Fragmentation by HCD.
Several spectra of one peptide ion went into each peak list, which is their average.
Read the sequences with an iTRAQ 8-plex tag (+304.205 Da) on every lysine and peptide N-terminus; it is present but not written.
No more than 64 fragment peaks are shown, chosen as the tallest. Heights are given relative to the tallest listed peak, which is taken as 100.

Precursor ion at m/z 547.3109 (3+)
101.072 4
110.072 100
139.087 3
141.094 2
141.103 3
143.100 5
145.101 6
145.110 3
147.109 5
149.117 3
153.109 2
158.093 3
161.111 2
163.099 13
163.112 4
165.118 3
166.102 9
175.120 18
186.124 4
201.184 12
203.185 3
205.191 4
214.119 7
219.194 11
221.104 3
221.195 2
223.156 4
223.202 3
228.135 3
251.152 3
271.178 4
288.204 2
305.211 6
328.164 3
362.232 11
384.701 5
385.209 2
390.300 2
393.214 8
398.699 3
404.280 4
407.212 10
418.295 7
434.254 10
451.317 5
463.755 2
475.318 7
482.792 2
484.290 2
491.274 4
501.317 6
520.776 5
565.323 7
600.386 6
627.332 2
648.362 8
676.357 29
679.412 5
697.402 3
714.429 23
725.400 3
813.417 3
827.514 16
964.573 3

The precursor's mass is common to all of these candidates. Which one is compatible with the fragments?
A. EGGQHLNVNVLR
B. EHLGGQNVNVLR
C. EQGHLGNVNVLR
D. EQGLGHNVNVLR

The answer is A, EGGQHLNVNVLR.

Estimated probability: 99%
Labelled peaks:
| m/z | ion |
|---|---|
| 101.072 | imm. Q |
| 110.072 | imm. H |
| 158.093 | y1-NH3 |
| 175.120 | y1 |
| 186.124 | int. NV-CO |
| 214.119 | int. NV |
| 223.156 | int. HL-CO |
| 228.135 | int. LN |
| 251.152 | int. HL |
| 271.178 | y2-NH3 |
| 288.204 | y2 |
| 305.211 | intact tag |
| 328.164 | int. NVN |
| 398.699 | b5-NH3(2+) |
| 407.212 | b5(2+) |
| 434.254 | b1 |
| 463.755 | b6(2+) |
| 482.792 | y8(2+) |
| 484.290 | y4-NH3 |
| 491.274 | b2 |
| 501.317 | y4 |
| 520.776 | b7(2+) |
| 600.386 | y5 |
| 627.332 | b9(2+) |
| 648.362 | a4 |
| 676.357 | b4 |
| 697.402 | y6-NH3 |
| 714.429 | y6 |
| 813.417 | b5 |
| 827.514 | y7 |
| 964.573 | y8 |